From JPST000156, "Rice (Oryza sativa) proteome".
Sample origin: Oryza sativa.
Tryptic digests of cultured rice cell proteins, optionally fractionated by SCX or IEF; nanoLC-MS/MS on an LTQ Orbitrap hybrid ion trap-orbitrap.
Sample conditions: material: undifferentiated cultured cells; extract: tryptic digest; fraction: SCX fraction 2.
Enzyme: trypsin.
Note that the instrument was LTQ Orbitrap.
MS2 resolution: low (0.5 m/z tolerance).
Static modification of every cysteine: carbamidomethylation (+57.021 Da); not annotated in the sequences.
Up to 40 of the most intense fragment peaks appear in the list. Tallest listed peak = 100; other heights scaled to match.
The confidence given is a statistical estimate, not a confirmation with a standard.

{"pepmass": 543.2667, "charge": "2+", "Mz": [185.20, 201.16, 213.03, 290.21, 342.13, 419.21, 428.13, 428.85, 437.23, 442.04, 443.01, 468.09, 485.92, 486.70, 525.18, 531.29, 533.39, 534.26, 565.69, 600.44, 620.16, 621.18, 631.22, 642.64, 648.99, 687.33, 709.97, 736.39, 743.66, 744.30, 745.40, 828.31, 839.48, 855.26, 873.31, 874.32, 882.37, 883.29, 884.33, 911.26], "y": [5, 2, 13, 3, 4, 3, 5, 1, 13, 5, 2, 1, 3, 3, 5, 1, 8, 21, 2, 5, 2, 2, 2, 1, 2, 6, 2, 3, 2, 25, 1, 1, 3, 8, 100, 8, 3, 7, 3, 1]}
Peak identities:
- y2 +DR, 290.21
- y3 +F, 437.23
- y4 +Y, 600.44
- y5 +S, 687.33
- y6 +G, 744.30
- y7 +E, 873.31
- y8^2+ +V, 486.70
- b2 +LV, 213.03
- b3 +E, 342.13
- y3-H2O, 419.21
- y7-H2O, 855.26
- b6-H2O, 631.22
- a2, 185.20
- precursor-H2O^2+, 534.26
- y6 iso1, 745.40
- y7 iso1, 874.32
Candidate peptides:
* LVEGSYFDR [near certain, 99%]
Calculated monoisotopic mass: 1084.5189 Da
Matched intensity: 76%
Backbone bonds with an ion: 7 of 8
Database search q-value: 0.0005